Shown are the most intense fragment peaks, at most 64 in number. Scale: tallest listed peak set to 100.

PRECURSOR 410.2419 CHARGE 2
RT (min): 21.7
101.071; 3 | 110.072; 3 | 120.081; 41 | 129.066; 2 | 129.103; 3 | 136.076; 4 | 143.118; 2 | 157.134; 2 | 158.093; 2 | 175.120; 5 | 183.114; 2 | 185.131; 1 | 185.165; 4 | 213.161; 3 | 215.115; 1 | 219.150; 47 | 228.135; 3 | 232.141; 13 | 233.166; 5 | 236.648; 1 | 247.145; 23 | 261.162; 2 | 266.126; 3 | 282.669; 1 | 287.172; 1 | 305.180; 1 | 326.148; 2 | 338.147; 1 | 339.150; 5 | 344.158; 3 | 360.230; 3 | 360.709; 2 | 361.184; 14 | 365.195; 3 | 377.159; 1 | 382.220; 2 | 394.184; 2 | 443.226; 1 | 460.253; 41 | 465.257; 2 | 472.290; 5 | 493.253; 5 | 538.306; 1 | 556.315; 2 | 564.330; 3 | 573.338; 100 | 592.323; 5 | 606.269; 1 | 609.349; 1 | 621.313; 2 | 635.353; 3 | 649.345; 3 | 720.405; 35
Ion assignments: y1 = 175.120 | y2 = 232.141 | y3 = 361.184 | y4 = 460.253 | y5 = 573.338 | y5^2+ = 287.172 | y6 = 720.405 | y6^2+ = 360.709 | b2 = 247.145 | b3 = 360.230 | y1-17 = 158.093 | y2-17 = 215.115 | y3-17 = 344.158 | y4-17 = 443.226 | y5-17 = 556.315 | a2 = 219.150 | int. LV-28 = 185.165 | int. LV = 213.161 | int. FL-28 = 233.166 | int. FL = 261.162 | imm F = 120.081
Peptide: VFLVEGR (confidence 99%)
Mods: none; Elemental formula: C38H62N10O10; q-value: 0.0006; Species: Nitratidesulfovibrio vulgaris; Measured neutral mass: 818.469 Da

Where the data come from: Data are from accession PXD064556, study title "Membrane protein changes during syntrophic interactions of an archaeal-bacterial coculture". Organisms in this study: Nitratidesulfovibrio vulgaris str. Hildenborough and Methanococcus maripaludis S2. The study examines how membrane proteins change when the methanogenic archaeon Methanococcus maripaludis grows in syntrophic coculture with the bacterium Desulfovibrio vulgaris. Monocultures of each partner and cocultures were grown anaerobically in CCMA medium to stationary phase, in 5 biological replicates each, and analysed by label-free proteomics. Digested with trypsin. Setup: Orbitrap Exploris 480, HCD.